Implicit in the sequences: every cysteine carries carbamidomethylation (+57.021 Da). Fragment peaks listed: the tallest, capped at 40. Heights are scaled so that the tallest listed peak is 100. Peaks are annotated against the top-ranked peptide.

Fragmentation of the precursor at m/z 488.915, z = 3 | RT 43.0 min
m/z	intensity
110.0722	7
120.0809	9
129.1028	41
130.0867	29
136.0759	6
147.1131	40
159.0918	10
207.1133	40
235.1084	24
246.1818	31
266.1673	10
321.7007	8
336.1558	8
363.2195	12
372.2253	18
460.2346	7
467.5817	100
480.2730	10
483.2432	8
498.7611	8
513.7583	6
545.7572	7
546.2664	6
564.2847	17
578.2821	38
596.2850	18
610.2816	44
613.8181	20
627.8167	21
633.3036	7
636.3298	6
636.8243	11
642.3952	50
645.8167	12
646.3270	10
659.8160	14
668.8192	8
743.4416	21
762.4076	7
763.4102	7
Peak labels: {"y1": 147.1131, "y2": 246.1818, "y4++": 266.1673, "y7++": 460.2346, "b4": 546.2664, "b5": 633.3036, "b8++": 545.7572, "b9++": 610.2816, "b10++": 659.8160, "y1-H2O": 129.1028, "y1-NH3": 130.0867, "parent-CH4SO+++": 467.5817, "parent-NH3+++": 483.2432, "imm(W)": 159.0918}
Leading candidate: LRM[+15.9949]ESWDREVK (99%)
Modified residues: oxidation on M3 | Share of listed intensity explained: 47% | Backbone bonds with an ion: 6 of 10 | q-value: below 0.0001 | From protein: NADH dehydrogenase [ubiquinone] 1 beta subcomplex subunit 9 (Ndufb9, Q9CQJ8) | Residues the ladder does not order: L1-E4, W6-D7

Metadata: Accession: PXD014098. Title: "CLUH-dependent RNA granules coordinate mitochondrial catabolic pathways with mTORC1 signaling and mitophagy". The sample comes from Mus musculus. Conditions of this sample: material: primary hepatocytes; genotype: liver-specific Cluh knockout. Digest: trypsin. These are HCD spectra acquired on Q Exactive.